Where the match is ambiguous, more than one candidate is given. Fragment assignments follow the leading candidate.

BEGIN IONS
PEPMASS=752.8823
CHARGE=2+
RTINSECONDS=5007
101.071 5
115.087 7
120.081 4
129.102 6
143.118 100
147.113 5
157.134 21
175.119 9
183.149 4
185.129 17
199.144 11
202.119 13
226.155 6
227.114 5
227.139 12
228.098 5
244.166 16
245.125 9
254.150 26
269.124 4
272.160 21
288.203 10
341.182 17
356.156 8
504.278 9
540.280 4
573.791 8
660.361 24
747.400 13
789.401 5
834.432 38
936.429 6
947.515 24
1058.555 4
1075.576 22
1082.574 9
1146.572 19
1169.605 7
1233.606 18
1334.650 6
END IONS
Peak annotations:
y1	147.113
y6	660.361
y7	789.401
y8	936.429
y10	1146.572
y10++	573.791
y11	1233.606
y12	1334.650
b2	272.160
y1-H2O	129.102
y10-CH4SO	1082.574
y11-CH4SO	1169.605
b2-H2O	254.150
b3-H2O	341.182
a1	143.118
a2	244.166
Call: [Carbamidomethyl]-ITSPLM[Oxidation]EPSSIEK
Estimated confidence: fair

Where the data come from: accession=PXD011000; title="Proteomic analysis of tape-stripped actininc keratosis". Derived from Homo sapiens. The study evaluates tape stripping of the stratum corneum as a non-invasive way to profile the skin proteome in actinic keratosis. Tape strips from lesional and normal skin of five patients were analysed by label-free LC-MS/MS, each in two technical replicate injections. Recorded for this sample: material: skin stratum corneum (tape strip); clinical group: actinic keratosis lesion. The protein sample was treated with trypsin for digestion. The peptide ions were fragmented by HCD; the mass spectrometer was Q Exactive.